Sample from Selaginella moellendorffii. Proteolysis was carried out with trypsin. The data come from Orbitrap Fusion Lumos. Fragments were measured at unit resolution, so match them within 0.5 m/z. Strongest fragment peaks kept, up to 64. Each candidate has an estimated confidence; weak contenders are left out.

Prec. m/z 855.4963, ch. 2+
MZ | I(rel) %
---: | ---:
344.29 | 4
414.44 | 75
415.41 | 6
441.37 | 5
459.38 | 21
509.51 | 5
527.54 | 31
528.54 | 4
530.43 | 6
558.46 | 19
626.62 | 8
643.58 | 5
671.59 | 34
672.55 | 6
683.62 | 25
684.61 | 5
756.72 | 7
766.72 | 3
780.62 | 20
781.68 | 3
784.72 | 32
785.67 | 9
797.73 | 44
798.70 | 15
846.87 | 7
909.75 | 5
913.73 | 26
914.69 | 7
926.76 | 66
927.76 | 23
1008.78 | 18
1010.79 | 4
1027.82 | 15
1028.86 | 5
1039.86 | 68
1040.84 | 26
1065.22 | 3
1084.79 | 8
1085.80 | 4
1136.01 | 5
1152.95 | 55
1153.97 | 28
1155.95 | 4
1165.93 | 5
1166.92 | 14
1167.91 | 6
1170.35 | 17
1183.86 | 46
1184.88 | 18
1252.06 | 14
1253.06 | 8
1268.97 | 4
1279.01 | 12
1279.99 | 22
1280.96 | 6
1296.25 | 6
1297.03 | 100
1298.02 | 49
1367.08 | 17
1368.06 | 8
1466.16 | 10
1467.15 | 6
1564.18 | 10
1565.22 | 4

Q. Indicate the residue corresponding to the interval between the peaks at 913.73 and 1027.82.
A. Delta = 114.09; match: asparagine (N) (residue mass 114.04).

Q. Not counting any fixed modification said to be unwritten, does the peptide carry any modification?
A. No, none to report.

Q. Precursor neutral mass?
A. The expression (m/z − 1.00728) × 2 evaluates to 1708.978 Da.

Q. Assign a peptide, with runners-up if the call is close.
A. PFVDVLLENGVLPGIK 0.99

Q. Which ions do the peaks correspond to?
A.
344.29 b(3)
414.44 y(4)
415.41 y(4) isotope
441.37 b(4)-18
459.38 b(4)
509.51 y(5)-18
527.54 y(5)
528.54 y(5) isotope
530.43 a(5)
558.46 b(5)
626.62 y(6)
643.58 a(6)
671.59 b(6)
672.55 b(6) isotope
683.62 y(7)
684.61 y(7) isotope
756.72 a(7)
766.72 b(7)-18
780.62 y(8)-17
781.68 y(8)-17 isotope
784.72 b(7)
785.67 b(7) isotope
797.73 y(8)
798.70 y(8) isotope
846.87 p-18^2+
909.75 y(9)-17
913.73 b(8)
914.69 b(8) isotope
926.76 y(9)
927.76 y(9) isotope
1010.79 b(9)-17
1027.82 b(9)
1028.86 b(9) isotope
1039.86 y(10)
1040.84 y(10) isotope
1084.79 b(10)
1085.80 b(10) isotope
1136.01 y(11)-17
1152.95 y(11)
1153.97 y(11) isotope
1155.95 a(11)
1165.93 b(11)-18
1166.92 b(11)-17
1167.91 b(11)-17 isotope
1183.86 b(11)
1184.88 b(11) isotope
1252.06 y(12)
1253.06 y(12) isotope
1268.97 a(12)
1279.01 b(12)-18
1279.99 b(12)-17
1280.96 b(12)-17 isotope
1297.03 b(12)
1298.02 b(12) isotope
1367.08 y(13)
1368.06 y(13) isotope
1466.16 y(14)
1467.15 y(14) isotope
1564.18 b(15)
1565.22 b(15) isotope

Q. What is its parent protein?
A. Fructose-bisphosphate aldolase (SELMODRAFT_176914, D8S4U1), residues 88 to 103; the same sequence is also encoded elsewhere (other genes: 1).

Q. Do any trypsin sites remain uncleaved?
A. None present.

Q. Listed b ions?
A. b3, b4, b5, b6, b7, b8, b9, b10, b11, b12 and b15.

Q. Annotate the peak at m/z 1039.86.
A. Assignment for m/z 1039.86: y(10), i.e. the last 10 residues (LENGVLPGIK), charge 1+.